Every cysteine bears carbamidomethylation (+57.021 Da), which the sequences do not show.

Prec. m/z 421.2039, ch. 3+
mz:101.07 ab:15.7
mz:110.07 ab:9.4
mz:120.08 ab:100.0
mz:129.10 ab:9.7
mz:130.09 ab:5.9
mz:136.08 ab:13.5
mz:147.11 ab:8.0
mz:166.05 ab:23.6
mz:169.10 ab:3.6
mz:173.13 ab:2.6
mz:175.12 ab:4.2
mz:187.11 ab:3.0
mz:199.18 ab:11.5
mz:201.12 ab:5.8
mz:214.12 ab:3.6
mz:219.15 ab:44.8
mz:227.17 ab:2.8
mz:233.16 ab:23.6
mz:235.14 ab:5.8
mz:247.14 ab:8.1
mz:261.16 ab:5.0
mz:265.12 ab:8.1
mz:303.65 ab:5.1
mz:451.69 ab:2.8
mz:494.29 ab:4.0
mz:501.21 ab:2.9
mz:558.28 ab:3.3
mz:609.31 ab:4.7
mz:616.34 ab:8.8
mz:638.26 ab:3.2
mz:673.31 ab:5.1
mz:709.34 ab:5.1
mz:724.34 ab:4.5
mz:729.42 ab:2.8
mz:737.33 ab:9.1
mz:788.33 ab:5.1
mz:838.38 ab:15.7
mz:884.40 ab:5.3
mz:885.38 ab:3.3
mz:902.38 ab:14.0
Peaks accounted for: 166.05 (y1), 265.12 (y2), 558.28 (y4), 673.31 (y5), 788.33 (y6), 902.38 (y7), 451.69 (y7(2+)), 261.16 (b2), 201.12 (y2-CH4SO), 494.29 (y4-CH4SO), 609.31 (y5-CH4SO), 724.34 (y6-CH4SO), 838.38 (y7-CH4SO), 233.16 (a2), 214.12 (internal VN), 219.15 (internal FV-CO), 247.14 (internal FV), 110.07 (Imm-H), 120.08 (Imm-F)
ID: IFVNDDRHVM(ox) (prob. 99%)
Modified residues: oxidation on M10
Elemental formula: C54H84N16O17S
Theoretical neutral mass: 1260.5921 Da
Mass error: -1.8 ppm
Share of listed intensity explained: 69%
Bonds covered: 7 of 9
From protein: Interleukin enhancer-binding factor 3 (ILF3, Q12906)
Residues: 6-15
Species: Homo sapiens
Peptide ends: one end was not made by the enzyme

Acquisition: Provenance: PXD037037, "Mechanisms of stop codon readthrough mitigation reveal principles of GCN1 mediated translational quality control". Species in the dataset: Caenorhabditis elegans and Homo sapiens. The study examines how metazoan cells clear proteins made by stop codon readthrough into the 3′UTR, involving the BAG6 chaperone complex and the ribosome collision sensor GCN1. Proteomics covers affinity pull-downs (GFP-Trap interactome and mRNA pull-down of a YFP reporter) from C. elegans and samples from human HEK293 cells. Digestion: trypsin. Which instrument and fragmentation? Q Exactive HF and HCD.